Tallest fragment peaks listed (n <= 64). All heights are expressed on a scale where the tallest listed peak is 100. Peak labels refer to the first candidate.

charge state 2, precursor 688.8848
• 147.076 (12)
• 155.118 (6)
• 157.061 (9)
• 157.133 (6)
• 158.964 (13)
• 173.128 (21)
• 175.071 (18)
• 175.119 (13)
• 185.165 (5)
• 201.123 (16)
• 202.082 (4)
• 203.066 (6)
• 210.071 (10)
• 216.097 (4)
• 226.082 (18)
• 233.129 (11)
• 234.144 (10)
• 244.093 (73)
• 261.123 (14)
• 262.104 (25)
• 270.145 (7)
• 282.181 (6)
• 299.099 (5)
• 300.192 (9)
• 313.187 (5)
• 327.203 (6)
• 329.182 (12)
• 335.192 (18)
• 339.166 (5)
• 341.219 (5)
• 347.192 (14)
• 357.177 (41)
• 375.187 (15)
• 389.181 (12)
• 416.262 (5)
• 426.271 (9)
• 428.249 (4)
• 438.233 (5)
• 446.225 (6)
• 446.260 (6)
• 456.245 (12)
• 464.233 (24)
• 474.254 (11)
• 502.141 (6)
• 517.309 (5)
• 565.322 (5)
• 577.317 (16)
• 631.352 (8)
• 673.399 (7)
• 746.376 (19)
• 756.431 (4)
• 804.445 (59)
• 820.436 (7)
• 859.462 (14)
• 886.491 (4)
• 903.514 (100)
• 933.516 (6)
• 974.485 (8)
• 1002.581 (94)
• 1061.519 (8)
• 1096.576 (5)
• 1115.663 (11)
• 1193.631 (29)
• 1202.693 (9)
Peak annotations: 147.076 = a2; 157.061 = b2-H2O; 173.128 = SI-CO internal; 175.071 = b2; 201.123 = SI internal; 234.144 = y2; 244.093 = b3-H2O; 262.104 = b3; 282.181 = SIV-H2O internal; 300.192 = SIV internal; 313.187 = VVN internal; 327.203 = VNL internal; 335.192 = y3; 341.219 = NLI internal; 347.192 = a4; 357.177 = b4-H2O; 375.187 = b4; 426.271 = IVVN internal; 446.225 = y4-H2O; 446.260 = a5; 456.245 = b5-H2O; 464.233 = y4; 474.254 = b5; 577.317 = y5; 804.445 = y7; 886.491 = y8-NH3; 903.514 = y8; 1002.581 = y9; 1115.663 = y10; 1202.693 = y11
Sequence: SSSIVVNLIETSK - confident
Mods: none; Elemental formula: C59H105N15O22; Precursor mass error: -0.6 ppm; Backbone bonds with an ion: 9 of 12; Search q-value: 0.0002; Taxon: Candidatus Nitrosocaldus; Measured neutral mass: 1375.755 Da; Residues whose order the peaks leave open: N7-L8, S12-K13

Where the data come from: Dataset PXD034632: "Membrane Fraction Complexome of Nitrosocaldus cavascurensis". This one is from Candidatus Nitrosocaldus cavascurensis. Sample details: material: cell membrane fraction; medium: freshwater medium with 1 mM ammonium chloride and 1 mM pyruvate; setting: bioreactor batch culture at 68 °C, pH 7.0; extract: n-dodecyl-beta-D-maltoside solubilized membrane proteins, blue-native PAGE gel bands. Protease: trypsin. The mass spectrometer used for acquisition was Q Exactive HF. Processing: isotope clusters collapsed and converted to charge 1; other peaks left as measured.